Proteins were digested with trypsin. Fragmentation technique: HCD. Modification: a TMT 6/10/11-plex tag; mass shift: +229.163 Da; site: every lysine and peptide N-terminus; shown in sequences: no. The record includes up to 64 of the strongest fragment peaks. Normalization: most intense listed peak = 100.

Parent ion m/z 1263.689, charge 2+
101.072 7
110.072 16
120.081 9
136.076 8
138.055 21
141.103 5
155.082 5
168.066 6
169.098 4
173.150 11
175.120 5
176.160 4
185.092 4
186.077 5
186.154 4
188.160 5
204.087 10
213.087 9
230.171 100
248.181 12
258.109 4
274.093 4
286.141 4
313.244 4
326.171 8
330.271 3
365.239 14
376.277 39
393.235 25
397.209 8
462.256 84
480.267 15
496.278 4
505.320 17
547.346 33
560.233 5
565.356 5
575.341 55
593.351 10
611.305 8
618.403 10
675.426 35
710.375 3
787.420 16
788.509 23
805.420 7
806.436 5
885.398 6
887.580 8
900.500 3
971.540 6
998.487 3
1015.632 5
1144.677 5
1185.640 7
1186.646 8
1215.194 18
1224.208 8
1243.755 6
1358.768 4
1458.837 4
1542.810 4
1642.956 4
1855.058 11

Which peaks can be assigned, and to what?
| m/z | ion |
|---|---|
| 376.28 | y1 +K |
| 505.32 | y2 +E |
| 618.40 | y3 +L |
| 675.43 | y4 +G |
| 788.51 | y5 +I |
| 887.58 | y6 +V |
| 1015.63 | y7 +Q |
| 1144.68 | y8 +E |
| 1243.76 | y9 +V |
| 1358.77 | y10 +D |
| 393.24 | b1 +Y |
| 560.23 | b2 +S[Phospho] |
| 885.40 | b5 +IPD |
| 998.49 | b6 +L |
| 462.26 | b2-H3PO4 |
| 575.34 | b3-H3PO4 |
| 787.42 | b5-H3PO4 |
| 900.50 | b6-H3PO4 |
| 971.54 | b7-H3PO4 |
| 1185.64 | b9-H3PO4 |
| 365.24 | a1 |
| 185.09 | int PD-CO |
| 213.09 | int PD |
| 258.11 | int EQ |
| 286.14 | int AVD |
| 326.17 | int IPD |
| 397.21 | int PDLA |
| 496.28 | int PDLAV |
| 611.31 | int PDLAVD |
| 101.07 | Q immonium |
| 136.08 | Y immonium |
| 230.17 | intact tag |
| 1186.65 | b9-H3PO4 iso1 |

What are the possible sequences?
#1 YS[Phospho]IPDLAVDVEQVIGLEK	99%

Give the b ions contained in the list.
b1, b2, b5 and b6.

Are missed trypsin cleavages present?
No.